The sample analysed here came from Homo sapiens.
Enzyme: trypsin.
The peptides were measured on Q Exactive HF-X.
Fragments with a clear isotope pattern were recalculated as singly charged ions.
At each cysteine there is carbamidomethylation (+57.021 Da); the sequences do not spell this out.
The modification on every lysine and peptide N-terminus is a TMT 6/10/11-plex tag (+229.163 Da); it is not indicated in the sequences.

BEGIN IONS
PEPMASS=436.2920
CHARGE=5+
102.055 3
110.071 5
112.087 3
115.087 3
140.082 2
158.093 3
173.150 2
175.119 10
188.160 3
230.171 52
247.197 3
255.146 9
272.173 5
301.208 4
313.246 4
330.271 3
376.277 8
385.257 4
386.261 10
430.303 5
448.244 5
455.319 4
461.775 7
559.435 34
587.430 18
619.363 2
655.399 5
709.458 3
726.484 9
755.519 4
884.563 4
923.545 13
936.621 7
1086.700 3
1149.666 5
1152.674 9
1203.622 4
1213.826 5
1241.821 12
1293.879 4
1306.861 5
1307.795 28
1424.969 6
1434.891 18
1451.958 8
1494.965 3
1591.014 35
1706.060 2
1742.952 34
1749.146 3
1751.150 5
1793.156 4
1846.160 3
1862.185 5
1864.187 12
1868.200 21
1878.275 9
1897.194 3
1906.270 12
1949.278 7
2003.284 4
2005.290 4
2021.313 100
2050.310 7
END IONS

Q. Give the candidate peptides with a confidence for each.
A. KPAEKPLPKPR
Reliability: 99%

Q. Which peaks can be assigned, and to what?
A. 230.171 (intact tag); 1591.014 (y10); 559.435 (a1); 587.430 (b1); 1241.821 (b5); 1906.270 (b9); 175.119 (y1); 1878.275 (a9); 255.146 (y2-NH3); 726.484 (y4); 1451.958 (b7); 936.621 (y6); 272.173 (y2); 1213.826 (a5); 655.399 (PAEK internal); 1293.879 (y7); 884.563 (b4); 755.519 (b3); 102.055 (imm E); 112.087 (imm R-NH3); 709.458 (y4-NH3); 158.093 (y1-NH3)